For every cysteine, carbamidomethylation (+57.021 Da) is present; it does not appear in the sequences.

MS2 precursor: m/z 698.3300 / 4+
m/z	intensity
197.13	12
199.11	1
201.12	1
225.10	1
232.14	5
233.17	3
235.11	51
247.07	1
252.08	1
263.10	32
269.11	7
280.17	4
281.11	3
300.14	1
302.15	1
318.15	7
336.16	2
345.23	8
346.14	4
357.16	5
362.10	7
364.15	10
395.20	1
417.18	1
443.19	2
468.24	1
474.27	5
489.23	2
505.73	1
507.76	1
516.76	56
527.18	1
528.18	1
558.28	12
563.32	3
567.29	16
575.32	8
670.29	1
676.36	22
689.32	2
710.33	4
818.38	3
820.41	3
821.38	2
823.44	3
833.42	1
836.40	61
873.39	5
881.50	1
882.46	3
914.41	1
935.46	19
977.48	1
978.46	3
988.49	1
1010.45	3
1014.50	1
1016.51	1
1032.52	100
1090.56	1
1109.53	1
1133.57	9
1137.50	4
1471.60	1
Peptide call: [+42.0106]-GDSWGILFSHPRDFTPVCTTELGR (0.90)
Modifications: acetylation on the N-terminus; Molecular formula: C124H184N34O38S; Precursor error: -11.5 ppm; Share of listed intensity explained: 80%
Peaks accounted for: internal PV at 197.13, internal TP at 199.11, internal SH at 225.10, y2 at 232.14, internal FS at 235.11, internal DF at 263.10, y3 at 345.23, internal DFT-18 at 346.14, internal PVC at 357.16, internal DFT at 364.15, y8^2 at 468.24, y4 at 474.27, y9-18^2 at 507.76, y9^2 at 516.76, y10^2 at 567.29, y5 at 575.32, y6 at 676.36, y12-18^2 at 689.32, y7-18 at 818.38, y7 at 836.40, y8 at 935.46, y9-18 at 1014.50, y9 at 1032.52, y10 at 1133.57

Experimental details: The sample under study is from Homo sapiens. Sample conditions: material: colon mucosa biopsy (sigmoid); clinical group: healthy control; method: nanoLC C18, Q Exactive Plus, positive DDA, label-free. For these spectra the fragmentation method was HCD.